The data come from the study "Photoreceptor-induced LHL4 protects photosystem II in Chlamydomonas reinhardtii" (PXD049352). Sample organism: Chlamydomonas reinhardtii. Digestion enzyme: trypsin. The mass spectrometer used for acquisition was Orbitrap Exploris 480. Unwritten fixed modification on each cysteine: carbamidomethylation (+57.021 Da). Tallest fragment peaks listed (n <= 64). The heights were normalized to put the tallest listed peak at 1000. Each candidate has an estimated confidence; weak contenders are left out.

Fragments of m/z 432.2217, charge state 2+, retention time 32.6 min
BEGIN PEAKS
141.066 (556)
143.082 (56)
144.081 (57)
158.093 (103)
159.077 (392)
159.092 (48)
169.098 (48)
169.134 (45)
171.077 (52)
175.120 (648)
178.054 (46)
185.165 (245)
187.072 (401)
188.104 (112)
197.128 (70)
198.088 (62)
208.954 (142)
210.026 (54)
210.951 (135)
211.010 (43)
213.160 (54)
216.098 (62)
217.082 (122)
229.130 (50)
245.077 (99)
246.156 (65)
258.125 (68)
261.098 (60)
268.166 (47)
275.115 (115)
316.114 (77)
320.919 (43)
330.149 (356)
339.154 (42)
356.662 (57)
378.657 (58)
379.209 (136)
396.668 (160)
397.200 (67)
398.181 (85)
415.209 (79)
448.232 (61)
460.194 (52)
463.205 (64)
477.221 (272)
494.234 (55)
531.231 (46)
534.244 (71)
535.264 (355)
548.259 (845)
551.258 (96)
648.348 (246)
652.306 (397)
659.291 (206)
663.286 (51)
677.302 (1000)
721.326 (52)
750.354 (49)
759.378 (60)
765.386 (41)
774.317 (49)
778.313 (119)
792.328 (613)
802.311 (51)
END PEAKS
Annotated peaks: 175.120 -> y1 +R, 448.232 -> y3 +SW, 535.264 -> y4 +S, 648.348 -> y5 +I, 216.098 -> b2 +NT, 158.093 -> y1-NH3, 198.088 -> b2-H2O, 188.104 -> a2, 159.092 -> W immonium
Assignment: NTISSWR (95%)
Mods: none
Molecular formula: C37H58N12O12
Calculated mass: 862.4297 Da
Error: -1.0 ppm
Matched intensity: 17%
Backbone bonds with an ion: 4 of 6
Residues the ladder does not order: N1-T2, S5-W6